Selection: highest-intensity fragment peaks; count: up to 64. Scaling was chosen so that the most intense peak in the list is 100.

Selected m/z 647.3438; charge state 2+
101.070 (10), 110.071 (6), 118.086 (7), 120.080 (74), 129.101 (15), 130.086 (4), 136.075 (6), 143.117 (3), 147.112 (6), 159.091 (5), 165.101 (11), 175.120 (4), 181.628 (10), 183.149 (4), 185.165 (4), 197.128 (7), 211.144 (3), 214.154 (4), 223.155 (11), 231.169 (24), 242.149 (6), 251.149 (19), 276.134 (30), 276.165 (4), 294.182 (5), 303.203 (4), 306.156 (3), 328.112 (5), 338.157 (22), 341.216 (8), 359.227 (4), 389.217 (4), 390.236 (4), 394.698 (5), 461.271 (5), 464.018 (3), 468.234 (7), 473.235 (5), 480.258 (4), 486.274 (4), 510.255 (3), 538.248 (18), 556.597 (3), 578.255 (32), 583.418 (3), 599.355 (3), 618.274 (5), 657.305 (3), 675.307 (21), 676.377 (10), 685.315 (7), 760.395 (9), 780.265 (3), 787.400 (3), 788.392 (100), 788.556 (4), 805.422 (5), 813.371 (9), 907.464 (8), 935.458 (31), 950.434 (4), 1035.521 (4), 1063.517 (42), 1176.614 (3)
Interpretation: HLPDDPLFQLV [99%]
Elemental formula: C61H92N14O17
Theoretical neutral mass: 1292.6765 Da
Intensity explained: 76%
Bonds covered: 7 of 10
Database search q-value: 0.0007
Neutral mass: 1292.673 Da
Marked peaks: [(788.392, "b(7)"), (120.080, "imm(F)"), (1063.517, "b(9)"), (578.255, "b(5)"), (935.458, "b(8)"), (276.134, "internal-FQ"), (231.169, "y(2)"), (338.157, "b(6) 2+"), (675.307, "b(6)"), (251.149, "b(2)"), (538.248, "internal-PDDPL"), (223.155, "a(2)"), (101.070, "imm(Q)"), (760.395, "a(7)"), (907.464, "a(8)"), (341.216, "y(3)-H2O"), (118.086, "y(1)"), (685.315, "internal-PDDPLF"), (468.234, "b(8) 2+"), (110.071, "imm(H)"), (242.149, "internal-QL"), (328.112, "internal-PDD"), (473.235, "internal-DPLF"), (394.698, "b(7) 2+"), (214.154, "internal-QL-CO"), (183.149, "internal-LP-CO"), (1035.521, "a(9)"), (359.227, "y(3)"), (389.217, "internal-LFQ"), (211.144, "internal-LP"), (599.355, "internal-PLFQL")]

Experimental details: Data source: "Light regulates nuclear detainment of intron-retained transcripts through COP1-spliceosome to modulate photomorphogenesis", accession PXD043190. Species: Arabidopsis thaliana. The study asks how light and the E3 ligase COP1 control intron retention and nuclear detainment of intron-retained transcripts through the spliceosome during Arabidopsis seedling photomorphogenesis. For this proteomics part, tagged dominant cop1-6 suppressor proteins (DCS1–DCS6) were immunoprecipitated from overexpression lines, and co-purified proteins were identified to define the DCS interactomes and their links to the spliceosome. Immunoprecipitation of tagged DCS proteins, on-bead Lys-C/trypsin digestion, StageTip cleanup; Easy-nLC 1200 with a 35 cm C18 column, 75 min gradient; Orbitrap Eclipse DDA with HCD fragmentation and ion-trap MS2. Sample conditions: genotype: DCS2 overexpression (YFP tag); treatment: immunoprecipitation bait DCS2 (YFP tag). Proteins were proteolysed with trypsin. Peptides were fragmented with HCD.